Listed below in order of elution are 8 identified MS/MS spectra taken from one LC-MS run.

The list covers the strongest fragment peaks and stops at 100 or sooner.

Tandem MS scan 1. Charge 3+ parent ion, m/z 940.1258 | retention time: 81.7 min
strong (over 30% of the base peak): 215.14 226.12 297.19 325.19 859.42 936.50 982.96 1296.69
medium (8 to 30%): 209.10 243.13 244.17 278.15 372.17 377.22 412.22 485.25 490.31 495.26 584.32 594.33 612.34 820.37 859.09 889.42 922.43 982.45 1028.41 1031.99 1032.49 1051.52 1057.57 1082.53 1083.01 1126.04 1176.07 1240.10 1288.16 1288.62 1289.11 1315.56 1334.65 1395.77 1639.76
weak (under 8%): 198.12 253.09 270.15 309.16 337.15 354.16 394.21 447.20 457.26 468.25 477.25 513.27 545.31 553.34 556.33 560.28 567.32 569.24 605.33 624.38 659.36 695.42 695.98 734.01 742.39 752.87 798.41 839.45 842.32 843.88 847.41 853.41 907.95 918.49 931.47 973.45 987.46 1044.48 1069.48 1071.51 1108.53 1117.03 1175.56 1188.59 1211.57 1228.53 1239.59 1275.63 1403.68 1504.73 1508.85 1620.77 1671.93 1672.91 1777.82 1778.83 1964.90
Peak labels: [(215.14, "a_2"), (226.12, "int(PGA)"), (243.13, "b_2"), (278.15, "y_2"), (325.19, "int(PGAV)"), (377.22, "y_3"), (412.22, "int(PGAVS)"), (447.20, "int(HDPP)"), (468.25, "b_5"), (490.31, "y_4"), (513.27, "int(PGAVST)"), (560.28, "int(PPHDI)"), (567.32, "b_6"), (605.33, "y_5"), (659.36, "int(PPHDIV)"), (742.39, "y_6"), (752.87, "y_14++"), (839.45, "y_7"), (859.09, "y_25+++"), (859.42, "y_25+++ isotope"), (889.42, "y_17++"), (918.49, "y_8-H2O"), (936.50, "y_8"), (973.45, "y_18-H2O++"), (982.45, "y_18++"), (982.96, "y_18++ isotope"), (1031.99, "y_19++"), (1032.49, "y_19++ isotope"), (1051.52, "y_9"), (1082.53, "y_20++"), (1117.03, "y_21-H2O++"), (1126.04, "y_21++"), (1175.56, "y_22++"), (1176.07, "y_22++ isotope"), (1188.59, "y_10"), (1239.59, "y_24++"), (1240.10, "y_24++ isotope"), (1275.63, "y_11"), (1403.68, "y_13"), (1504.73, "y_14"), (1777.82, "y_17"), (1778.83, "y_17 isotope")]
Best candidate: LEPGAVSTVWSADTGASHDPPHDIVMK picked at isotope +1 (confidence 0.99)

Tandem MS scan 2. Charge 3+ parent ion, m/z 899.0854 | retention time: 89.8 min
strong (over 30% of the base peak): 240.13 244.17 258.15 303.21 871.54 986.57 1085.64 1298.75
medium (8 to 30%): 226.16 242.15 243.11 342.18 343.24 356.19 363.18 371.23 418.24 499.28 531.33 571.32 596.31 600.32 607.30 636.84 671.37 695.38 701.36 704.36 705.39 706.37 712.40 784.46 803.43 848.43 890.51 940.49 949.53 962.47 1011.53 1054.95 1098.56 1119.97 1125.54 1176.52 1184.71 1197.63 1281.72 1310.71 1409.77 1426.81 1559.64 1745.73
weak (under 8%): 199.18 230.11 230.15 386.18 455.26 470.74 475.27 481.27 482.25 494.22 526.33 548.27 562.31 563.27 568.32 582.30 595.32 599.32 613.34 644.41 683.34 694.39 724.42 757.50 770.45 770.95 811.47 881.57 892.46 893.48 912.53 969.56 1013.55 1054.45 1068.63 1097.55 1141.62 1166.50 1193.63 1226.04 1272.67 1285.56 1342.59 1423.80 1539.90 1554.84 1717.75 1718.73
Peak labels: [(226.16, "y_2-H2O"), (244.17, "y_2"), (342.18, "b_6-H2O++"), (343.24, "y_3"), (386.18, "b_3"), (475.27, "y_8++"), (563.27, "b_9++"), (582.30, "b_5-H2O"), (683.34, "b_6-H2O"), (701.36, "b_6"), (724.42, "y_6"), (848.43, "b_7"), (949.53, "y_8"), (962.47, "b_8"), (1054.45, "b_17++"), (1054.95, "b_17++ isotope"), (1119.97, "b_18++"), (1125.54, "b_9"), (1176.52, "b_19++"), (1226.04, "b_20++"), (1285.56, "b_10"), (1342.59, "b_11"), (1559.64, "b_13"), (1745.73, "b_14")]
Best candidate: RNDLTTFNYC(+57.02)GC(+57.02)GWPQHMLVPK picked at isotope +1 (confidence 0.99)

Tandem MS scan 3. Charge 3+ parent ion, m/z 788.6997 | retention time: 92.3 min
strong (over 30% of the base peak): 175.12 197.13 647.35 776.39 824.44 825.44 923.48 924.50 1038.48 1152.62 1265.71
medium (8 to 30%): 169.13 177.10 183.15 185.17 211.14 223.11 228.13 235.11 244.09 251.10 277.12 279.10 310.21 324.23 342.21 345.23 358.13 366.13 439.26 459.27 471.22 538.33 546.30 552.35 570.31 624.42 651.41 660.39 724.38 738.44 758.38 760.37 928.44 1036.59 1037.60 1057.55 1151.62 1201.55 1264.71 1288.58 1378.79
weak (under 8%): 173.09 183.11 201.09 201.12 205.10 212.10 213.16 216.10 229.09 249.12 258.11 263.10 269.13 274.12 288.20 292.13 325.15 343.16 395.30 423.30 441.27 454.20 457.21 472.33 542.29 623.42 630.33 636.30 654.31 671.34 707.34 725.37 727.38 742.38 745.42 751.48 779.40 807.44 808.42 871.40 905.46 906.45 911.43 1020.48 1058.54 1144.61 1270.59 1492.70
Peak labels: [(175.12, "y_1"), (228.13, "b_2"), (258.11, "int(AEG)"), (274.12, "int(GFS-H2O)"), (288.20, "y_2"), (292.13, "int(GFS)"), (325.15, "b_3-NH3"), (343.16, "int(NEV)"), (345.23, "y_3"), (358.13, "int(NNE)"), (366.13, "int(SYD)"), (454.20, "b_4-NH3"), (457.21, "int(NNEV)"), (459.27, "y_4"), (471.22, "b_4"), (546.30, "y_5"), (630.33, "y_6-NH3"), (647.35, "y_6"), (654.31, "b_6-NH3"), (671.34, "b_6"), (742.38, "b_7"), (758.38, "y_7-H2O"), (776.39, "y_7"), (928.44, "b_9"), (1020.48, "y_9-H2O"), (1038.48, "y_9"), (1201.55, "y_10"), (1288.58, "y_11")]
Best candidate: LNNEVTAEGFSYDFETSNGIR picked at isotope +1 (confidence 0.99)

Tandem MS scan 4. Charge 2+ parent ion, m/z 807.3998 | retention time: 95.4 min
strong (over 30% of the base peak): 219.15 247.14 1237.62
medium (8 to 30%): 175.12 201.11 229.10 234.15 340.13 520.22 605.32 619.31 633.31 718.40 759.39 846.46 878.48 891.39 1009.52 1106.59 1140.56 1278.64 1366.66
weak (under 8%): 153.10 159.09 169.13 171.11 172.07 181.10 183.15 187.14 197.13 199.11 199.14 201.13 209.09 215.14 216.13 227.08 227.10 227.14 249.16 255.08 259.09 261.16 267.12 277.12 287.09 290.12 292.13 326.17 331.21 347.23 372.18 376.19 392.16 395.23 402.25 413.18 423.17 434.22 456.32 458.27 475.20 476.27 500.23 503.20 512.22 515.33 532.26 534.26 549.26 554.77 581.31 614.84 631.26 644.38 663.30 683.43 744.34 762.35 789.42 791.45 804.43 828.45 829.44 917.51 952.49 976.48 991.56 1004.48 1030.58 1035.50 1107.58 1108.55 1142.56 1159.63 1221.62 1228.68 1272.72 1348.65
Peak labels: [(199.11, "int(EP-CO)"), (201.13, "int(IS)"), (209.09, "int(EP-H2O)"), (216.13, "y_2-H2O"), (219.15, "a_2"), (227.10, "int(EP)"), (234.15, "y_2"), (247.14, "b_2"), (259.09, "int(EE)"), (292.13, "int(YQ)"), (326.17, "int(VEP)"), (347.23, "y_3"), (372.18, "int(IEE)"), (376.19, "b_3"), (392.16, "int(PMY)"), (423.17, "int(MYQ)"), (458.27, "y_4-H2O"), (476.27, "y_4"), (500.23, "int(QIEE)"), (520.22, "int(PMYQ)"), (534.26, "int(YQIE)"), (605.32, "y_5"), (619.31, "y_10++"), (633.31, "int(PMYQI)"), (718.40, "y_6"), (762.35, "int(PMYQIE)"), (828.45, "y_7-H2O"), (829.44, "y_7-NH3"), (846.46, "y_7"), (1009.52, "y_8"), (1140.56, "y_9"), (1237.62, "y_10"), (1348.65, "y_11-H2O"), (1366.66, "y_11")]
Best candidate: FVEPMYQIEEISK picked at isotope +1 (confidence 0.99)

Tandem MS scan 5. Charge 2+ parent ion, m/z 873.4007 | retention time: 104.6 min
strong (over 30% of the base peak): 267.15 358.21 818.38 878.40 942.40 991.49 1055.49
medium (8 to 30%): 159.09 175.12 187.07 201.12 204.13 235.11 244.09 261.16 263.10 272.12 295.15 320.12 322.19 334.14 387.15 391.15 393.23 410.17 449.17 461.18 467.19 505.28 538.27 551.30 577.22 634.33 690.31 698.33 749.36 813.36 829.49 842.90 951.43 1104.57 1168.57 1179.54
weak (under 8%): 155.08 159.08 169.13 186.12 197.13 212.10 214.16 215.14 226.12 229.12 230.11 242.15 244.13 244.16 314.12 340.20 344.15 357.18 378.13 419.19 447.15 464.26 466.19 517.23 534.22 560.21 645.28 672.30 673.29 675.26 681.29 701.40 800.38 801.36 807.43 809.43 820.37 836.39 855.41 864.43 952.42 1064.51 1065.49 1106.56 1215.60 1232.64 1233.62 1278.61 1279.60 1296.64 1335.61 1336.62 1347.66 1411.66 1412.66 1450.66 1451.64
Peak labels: [(159.08, "a_2"), (175.12, "y_1"), (187.07, "b_2"), (212.10, "int(SAA-H2O)"), (230.11, "int(SAA)"), (322.19, "y_2"), (334.14, "b_3"), (357.18, "int(DQL)"), (378.13, "int(DFD)"), (393.23, "y_3"), (449.17, "b_4"), (464.26, "y_4"), (551.30, "y_5"), (577.22, "b_5"), (634.33, "y_6-CH4SO"), (672.30, "b_6-H2O"), (673.29, "b_6-NH3"), (690.31, "b_6"), (698.33, "y_6"), (749.36, "y_7-CH4SO"), (813.36, "y_7"), (878.40, "y_8-CH4SO"), (942.40, "y_8"), (991.49, "y_9-CH4SO"), (1055.49, "y_9"), (1104.57, "y_10-CH4SO"), (1168.57, "y_10"), (1278.61, "y_11-H2O"), (1279.60, "y_11-NH3"), (1296.64, "y_11"), (1347.66, "y_12-CH4SO"), (1411.66, "y_12"), (1412.66, "y_12 isotope")]
Best candidate: ADFDQLLEDM(+15.99)SAAFR picked at isotope +1 (confidence 0.99)

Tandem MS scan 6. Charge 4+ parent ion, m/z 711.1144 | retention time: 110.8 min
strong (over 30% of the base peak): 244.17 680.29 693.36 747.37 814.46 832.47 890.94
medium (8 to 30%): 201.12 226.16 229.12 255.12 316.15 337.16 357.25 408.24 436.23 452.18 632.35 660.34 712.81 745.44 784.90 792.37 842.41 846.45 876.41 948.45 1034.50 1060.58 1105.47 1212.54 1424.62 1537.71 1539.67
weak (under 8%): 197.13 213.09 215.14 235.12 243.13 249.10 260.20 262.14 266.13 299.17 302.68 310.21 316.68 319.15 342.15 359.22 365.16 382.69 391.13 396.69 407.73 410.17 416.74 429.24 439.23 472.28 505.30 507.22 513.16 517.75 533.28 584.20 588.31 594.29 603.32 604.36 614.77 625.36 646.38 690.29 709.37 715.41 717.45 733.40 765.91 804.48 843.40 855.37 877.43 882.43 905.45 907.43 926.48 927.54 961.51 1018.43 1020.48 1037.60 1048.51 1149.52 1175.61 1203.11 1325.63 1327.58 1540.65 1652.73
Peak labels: [(197.13, "int(PV)"), (201.12, "int(LS)"), (213.09, "int(DP)"), (215.14, "int(LE-CO)"), (226.16, "y_2-H2O"), (229.12, "int(ID)"), (235.12, "int(HP)"), (243.13, "int(LE)"), (244.17, "y_2"), (266.13, "int(QH)"), (299.17, "b_3"), (310.21, "int(PVL)"), (316.15, "int(SID)"), (316.68, "b_6++"), (337.16, "int(AQH)"), (357.25, "y_3"), (391.13, "int(SGMD)"), (407.73, "b_8-H2O++"), (408.24, "a_4"), (416.74, "b_8++"), (429.24, "int(LSID)"), (436.23, "b_4"), (472.28, "y_4"), (533.28, "b_5"), (594.29, "y_15+++"), (603.32, "y_5"), (604.36, "a_6"), (632.35, "b_6"), (660.34, "y_6"), (745.44, "b_7"), (747.37, "y_7"), (784.90, "y_13++"), (792.37, "int(PDFREF)"), (814.46, "b_8-H2O"), (832.47, "b_8"), (842.41, "y_14++"), (876.41, "y_8"), (890.94, "y_15++"), (926.48, "b_16++"), (927.54, "b_9-H2O"), (948.45, "y_16++"), (1048.51, "y_18++"), (1060.58, "b_10"), (1203.11, "y_21++")]
Best candidate: VAQHPVLSIDPDFREFLESGMDLPK picked at isotope +1 (confidence 0.99)

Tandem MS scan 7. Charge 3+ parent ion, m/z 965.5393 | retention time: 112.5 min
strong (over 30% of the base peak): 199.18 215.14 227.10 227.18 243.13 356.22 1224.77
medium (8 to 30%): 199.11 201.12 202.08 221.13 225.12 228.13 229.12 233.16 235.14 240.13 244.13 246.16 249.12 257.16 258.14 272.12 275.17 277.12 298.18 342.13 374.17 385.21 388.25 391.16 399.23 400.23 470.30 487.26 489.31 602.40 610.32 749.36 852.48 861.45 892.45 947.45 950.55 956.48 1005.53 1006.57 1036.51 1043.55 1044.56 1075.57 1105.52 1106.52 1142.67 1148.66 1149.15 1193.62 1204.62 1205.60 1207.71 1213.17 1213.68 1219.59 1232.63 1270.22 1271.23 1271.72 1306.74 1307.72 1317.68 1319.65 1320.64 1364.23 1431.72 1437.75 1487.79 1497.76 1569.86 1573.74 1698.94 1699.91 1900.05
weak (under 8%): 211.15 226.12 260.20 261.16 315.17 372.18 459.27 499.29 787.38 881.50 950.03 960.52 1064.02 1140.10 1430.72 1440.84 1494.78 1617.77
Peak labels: [(199.18, "a_2"), (227.18, "b_2"), (228.13, "int(GGL)"), (257.16, "y_2-H2O"), (258.14, "y_2-NH3"), (275.17, "y_2"), (356.22, "b_3"), (372.18, "int(ELE)"), (388.25, "y_3"), (489.31, "y_4"), (602.40, "y_5"), (950.03, "y_17++"), (1006.57, "y_18++"), (1148.66, "y_22++"), (1213.17, "y_23++"), (1213.68, "y_23++ isotope"), (1224.77, "y_11"), (1306.74, "b_13-H2O"), (1440.84, "y_13"), (1698.94, "y_15")]
Best candidate: LLELEGGGLLTVEESEPGKNLLLTLQK picked at isotope +1 (confidence 0.90)

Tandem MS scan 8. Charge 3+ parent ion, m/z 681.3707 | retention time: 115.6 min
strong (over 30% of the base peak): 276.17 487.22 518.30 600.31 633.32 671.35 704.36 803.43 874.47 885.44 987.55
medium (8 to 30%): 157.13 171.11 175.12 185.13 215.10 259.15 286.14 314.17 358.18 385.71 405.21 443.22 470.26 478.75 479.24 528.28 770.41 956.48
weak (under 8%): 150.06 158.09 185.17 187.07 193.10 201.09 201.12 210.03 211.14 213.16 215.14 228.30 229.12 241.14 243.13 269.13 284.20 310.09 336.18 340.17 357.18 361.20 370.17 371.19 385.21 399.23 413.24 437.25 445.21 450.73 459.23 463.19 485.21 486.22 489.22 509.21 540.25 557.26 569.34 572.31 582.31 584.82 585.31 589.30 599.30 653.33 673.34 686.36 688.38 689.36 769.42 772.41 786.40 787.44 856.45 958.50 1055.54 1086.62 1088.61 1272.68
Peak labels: [(157.13, "int(IA-CO)"), (158.09, "y_1-NH3"), (171.11, "int(AV)"), (175.12, "y_1"), (185.13, "int(IA)"), (185.17, "int(VL-CO)"), (187.07, "int(DA)"), (201.09, "int(AE)"), (201.12, "int(DL-CO)"), (213.16, "int(VL)"), (215.10, "int(VD)"), (215.14, "int(EI-CO)"), (229.12, "int(DL)"), (243.13, "int(EI)"), (259.15, "a_2"), (269.13, "b_2-H2O"), (276.17, "y_2"), (284.20, "int(IAV)"), (286.14, "int(AVD)"), (314.17, "int(AEI)"), (340.17, "b_3-H2O"), (357.18, "int(AVDA)"), (358.18, "b_3"), (385.21, "int(AEIA)"), (399.23, "int(IAVD)"), (405.21, "y_3"), (413.24, "int(EIAV)"), (459.23, "a_4"), (487.22, "b_4"), (518.30, "y_4"), (572.31, "a_5"), (600.31, "b_5"), (633.32, "y_5"), (653.33, "b_6-H2O"), (671.35, "b_6"), (704.36, "y_6"), (770.41, "b_7"), (786.40, "y_7-NH3"), (803.43, "y_7"), (856.45, "y_8-H2O"), (874.47, "y_8"), (885.44, "b_8"), (956.48, "b_9"), (987.55, "y_9"), (1055.54, "b_10"), (1086.62, "y_10"), (1272.68, "y_12")]
Best candidate: (+26.02)-LM(+15.99)AEIAVDAVLAVADLETR (confidence 0.85)

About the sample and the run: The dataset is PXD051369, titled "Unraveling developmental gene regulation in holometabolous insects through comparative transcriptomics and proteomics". Sample from Bombyx mori. The enzyme used for digestion was trypsin. Instrument: Orbitrap Exploris 480, HCD.